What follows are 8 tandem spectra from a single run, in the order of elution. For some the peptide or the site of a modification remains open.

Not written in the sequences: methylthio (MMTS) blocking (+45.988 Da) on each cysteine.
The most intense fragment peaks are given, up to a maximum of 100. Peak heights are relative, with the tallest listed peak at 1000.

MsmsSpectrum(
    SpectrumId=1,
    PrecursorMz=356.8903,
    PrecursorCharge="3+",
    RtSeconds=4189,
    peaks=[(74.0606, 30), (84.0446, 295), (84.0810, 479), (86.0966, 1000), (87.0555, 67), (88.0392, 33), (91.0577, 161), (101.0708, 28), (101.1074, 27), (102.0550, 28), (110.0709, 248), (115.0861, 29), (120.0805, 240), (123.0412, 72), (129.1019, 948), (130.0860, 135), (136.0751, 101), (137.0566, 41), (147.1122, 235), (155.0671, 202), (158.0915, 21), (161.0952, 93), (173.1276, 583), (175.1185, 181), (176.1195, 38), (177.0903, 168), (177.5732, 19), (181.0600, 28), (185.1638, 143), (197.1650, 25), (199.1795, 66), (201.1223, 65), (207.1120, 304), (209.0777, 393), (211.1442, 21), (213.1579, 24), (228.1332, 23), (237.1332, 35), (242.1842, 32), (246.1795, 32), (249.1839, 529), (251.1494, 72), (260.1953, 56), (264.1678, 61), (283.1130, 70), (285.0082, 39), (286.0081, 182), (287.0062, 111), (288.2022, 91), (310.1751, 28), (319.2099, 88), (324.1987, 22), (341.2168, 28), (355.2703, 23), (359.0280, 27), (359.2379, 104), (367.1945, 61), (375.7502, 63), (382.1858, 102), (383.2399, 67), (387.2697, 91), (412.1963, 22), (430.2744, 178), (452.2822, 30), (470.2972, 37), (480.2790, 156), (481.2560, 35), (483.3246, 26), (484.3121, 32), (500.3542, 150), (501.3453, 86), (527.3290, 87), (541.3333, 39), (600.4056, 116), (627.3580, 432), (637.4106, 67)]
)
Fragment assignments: 147.11 y1 | 74.06 y1^2 | 246.18 y2 | 383.24 y3 | 627.36 y5 | 201.12 b2 | 129.10 y1-H2O | 130.09 y1-NH3 | 173.13 a2 | 355.27 int(LLK) | 382.19 int(PFH) | 481.26 int(PFHV) | 84.08 imm(K-NH3) | 86.10 imm(L/I) | 101.11 imm(K) | 110.07 imm(H) | 120.08 imm(F)
What it could be:
  SLLKPFHVK, tentative, 50%
Precursor neutral mass: 1067.649 Da

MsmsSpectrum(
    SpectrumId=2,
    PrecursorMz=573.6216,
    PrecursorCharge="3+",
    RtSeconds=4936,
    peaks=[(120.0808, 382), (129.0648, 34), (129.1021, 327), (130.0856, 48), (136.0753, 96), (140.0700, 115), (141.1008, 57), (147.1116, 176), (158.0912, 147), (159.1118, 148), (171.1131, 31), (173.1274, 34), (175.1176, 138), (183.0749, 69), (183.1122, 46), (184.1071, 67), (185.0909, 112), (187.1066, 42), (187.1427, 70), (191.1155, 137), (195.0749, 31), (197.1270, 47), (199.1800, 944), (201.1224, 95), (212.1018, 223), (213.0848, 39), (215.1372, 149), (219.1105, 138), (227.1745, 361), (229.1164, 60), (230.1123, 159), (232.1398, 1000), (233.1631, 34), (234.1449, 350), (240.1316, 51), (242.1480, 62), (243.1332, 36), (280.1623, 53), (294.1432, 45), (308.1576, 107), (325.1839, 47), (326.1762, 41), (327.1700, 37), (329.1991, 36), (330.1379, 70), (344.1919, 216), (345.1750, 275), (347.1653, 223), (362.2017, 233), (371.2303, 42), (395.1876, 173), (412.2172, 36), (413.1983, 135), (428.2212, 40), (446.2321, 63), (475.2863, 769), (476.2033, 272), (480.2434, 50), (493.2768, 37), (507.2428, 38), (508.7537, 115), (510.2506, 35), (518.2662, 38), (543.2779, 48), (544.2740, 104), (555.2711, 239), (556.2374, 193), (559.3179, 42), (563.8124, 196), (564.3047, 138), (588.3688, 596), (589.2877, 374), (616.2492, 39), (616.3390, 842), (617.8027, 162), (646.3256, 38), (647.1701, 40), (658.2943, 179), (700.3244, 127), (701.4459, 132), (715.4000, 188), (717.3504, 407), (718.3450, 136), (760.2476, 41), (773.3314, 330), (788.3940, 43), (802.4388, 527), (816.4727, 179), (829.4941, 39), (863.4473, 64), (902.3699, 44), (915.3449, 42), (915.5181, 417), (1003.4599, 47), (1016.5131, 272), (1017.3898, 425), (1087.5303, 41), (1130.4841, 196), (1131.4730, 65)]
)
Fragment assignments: none made
What it could be: no reliable match
Precursor neutral mass: 1717.843 Da
Seems to contain ions of: KELGDDDEDLLIQSK [z=3] - 147.11 y1 | 234.14 y2 | 362.20 y3 | 371.23 b3 | 475.29 y4 | 543.28 b5 | 588.37 y5 | 773.33 b7 | 902.37 b8 | 1130.48 b10

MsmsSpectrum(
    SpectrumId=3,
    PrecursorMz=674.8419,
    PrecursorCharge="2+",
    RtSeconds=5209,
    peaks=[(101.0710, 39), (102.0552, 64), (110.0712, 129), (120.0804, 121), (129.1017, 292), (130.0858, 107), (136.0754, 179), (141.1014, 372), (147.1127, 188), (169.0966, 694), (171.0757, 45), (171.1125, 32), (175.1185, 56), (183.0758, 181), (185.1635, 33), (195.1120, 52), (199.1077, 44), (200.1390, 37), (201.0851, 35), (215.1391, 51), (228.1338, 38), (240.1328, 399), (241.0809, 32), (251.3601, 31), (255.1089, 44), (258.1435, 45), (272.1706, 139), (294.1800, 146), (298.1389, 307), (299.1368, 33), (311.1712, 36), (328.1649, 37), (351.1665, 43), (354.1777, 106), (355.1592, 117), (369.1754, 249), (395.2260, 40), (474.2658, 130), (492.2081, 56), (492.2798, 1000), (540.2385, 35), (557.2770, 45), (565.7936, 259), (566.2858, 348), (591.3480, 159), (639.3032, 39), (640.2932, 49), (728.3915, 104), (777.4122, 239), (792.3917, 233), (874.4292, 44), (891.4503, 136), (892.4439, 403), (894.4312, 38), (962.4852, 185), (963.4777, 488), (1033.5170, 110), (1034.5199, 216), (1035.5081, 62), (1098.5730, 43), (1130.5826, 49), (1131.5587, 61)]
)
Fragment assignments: none made
What it could be: not identified
Precursor neutral mass: 1347.669 Da

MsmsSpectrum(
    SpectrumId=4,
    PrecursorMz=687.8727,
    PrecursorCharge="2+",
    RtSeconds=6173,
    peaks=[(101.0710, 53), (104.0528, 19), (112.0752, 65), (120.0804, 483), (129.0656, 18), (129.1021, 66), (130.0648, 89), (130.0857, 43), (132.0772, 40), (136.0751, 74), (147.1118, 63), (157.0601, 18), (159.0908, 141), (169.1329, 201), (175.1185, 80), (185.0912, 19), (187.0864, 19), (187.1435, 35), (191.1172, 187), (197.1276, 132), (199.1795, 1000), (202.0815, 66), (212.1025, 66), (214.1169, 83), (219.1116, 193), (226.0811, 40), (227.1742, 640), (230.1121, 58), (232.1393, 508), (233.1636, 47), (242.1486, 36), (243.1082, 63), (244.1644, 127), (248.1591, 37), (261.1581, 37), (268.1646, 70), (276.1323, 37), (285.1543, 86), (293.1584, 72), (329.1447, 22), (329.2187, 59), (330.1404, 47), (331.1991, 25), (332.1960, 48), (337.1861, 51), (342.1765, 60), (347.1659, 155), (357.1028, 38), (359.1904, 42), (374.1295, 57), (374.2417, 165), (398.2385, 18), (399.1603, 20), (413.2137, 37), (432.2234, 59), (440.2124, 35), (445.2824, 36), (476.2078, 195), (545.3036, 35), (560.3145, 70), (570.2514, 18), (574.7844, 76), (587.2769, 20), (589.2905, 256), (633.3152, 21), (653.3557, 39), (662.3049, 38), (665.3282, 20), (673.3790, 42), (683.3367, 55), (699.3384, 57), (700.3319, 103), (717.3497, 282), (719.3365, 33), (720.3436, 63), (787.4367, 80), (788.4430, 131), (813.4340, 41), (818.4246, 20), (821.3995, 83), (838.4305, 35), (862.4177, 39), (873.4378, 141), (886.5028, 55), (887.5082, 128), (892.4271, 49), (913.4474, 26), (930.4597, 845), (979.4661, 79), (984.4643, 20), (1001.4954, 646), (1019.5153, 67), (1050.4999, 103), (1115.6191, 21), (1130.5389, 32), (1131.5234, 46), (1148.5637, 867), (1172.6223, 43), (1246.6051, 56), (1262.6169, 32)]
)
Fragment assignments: none made
What it could be: no confident match
Precursor neutral mass: 1373.731 Da

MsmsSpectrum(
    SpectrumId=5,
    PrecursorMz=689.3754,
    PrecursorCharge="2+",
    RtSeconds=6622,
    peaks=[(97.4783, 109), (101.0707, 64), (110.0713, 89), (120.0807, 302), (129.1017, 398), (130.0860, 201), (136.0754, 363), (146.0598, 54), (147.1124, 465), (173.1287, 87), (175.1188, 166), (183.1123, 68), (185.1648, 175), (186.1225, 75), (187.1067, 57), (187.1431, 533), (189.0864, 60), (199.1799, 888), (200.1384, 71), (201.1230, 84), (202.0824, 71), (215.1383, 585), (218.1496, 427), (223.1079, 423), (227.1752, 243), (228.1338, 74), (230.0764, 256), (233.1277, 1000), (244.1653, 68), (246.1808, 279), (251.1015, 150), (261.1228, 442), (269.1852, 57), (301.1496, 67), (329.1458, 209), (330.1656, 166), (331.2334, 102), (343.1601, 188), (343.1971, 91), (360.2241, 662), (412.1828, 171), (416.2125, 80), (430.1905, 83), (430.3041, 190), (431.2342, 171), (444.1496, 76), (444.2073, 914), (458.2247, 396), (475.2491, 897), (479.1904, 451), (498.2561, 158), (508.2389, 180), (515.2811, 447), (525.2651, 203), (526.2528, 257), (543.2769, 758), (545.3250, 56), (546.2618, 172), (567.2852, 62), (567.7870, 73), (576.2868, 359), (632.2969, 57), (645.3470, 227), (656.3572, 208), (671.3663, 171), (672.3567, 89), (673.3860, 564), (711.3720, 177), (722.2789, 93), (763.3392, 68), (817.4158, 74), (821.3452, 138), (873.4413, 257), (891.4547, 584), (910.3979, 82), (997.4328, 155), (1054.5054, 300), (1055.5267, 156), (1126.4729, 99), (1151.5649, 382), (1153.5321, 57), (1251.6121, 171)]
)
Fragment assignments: none made
What it could be: no confident match
Precursor neutral mass: 1376.736 Da

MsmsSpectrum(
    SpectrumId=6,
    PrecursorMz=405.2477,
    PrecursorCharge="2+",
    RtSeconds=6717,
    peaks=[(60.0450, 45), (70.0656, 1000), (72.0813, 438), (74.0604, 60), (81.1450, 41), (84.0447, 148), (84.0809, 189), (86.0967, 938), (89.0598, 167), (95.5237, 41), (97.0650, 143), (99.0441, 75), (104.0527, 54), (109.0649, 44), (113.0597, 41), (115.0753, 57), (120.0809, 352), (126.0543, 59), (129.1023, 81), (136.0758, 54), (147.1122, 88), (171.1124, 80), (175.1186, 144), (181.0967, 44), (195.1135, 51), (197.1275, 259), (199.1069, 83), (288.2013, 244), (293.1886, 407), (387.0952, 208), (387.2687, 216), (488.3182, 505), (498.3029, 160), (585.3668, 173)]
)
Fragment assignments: 175.12 y1 | 288.20 y2 | 387.27 y3 | 488.32 y4 | 585.37 y5 | 293.19 y5^2 | 84.04 a1 | 197.13 a2 | 171.11 int(PT-CO) | 181.10 int(PT-H2O) | 199.11 int(PT) | 70.07 imm(P) | 72.08 imm(V) | 74.06 imm(T) | 86.10 imm(L/I)
What it could be:
  [-17.0265]-QLPTVLR, good, 90%
Elemental formula: C37H64N10O10
Matched intensity: 71%
Backbone bonds with an ion: 5 of 6
Precursor neutral mass: 808.481 Da

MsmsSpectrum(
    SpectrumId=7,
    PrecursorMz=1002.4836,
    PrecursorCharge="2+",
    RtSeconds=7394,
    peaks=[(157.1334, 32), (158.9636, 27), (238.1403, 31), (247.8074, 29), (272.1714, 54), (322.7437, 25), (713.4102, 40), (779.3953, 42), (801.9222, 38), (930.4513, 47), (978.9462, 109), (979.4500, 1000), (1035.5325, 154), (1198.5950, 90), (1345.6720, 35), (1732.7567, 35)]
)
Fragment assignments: none made
What it could be: no reliable match
Precursor neutral mass: 2002.953 Da

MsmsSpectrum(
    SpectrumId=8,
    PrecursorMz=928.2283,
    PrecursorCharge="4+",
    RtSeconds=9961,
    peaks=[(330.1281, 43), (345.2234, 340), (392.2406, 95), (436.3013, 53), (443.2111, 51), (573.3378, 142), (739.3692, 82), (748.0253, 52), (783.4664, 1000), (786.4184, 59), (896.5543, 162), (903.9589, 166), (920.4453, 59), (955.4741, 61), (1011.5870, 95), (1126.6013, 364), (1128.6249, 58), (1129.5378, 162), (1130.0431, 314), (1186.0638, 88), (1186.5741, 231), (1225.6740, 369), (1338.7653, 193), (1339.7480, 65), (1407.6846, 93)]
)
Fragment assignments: none made
What it could be: unidentified
Precursor neutral mass: 3708.884 Da

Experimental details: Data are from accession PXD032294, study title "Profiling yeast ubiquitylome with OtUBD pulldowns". Species of origin: Saccharomyces cerevisiae. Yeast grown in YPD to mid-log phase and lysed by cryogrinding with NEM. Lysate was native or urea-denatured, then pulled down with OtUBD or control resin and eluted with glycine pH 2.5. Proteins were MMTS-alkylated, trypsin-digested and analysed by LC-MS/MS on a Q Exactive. Experimental condition: material: whole cell lysate, affinity pulldown eluate; medium: YPD; time: mid-exponential phase. Proteins were subjected to digestion with trypsin. Instrument of acquisition: Q Exactive.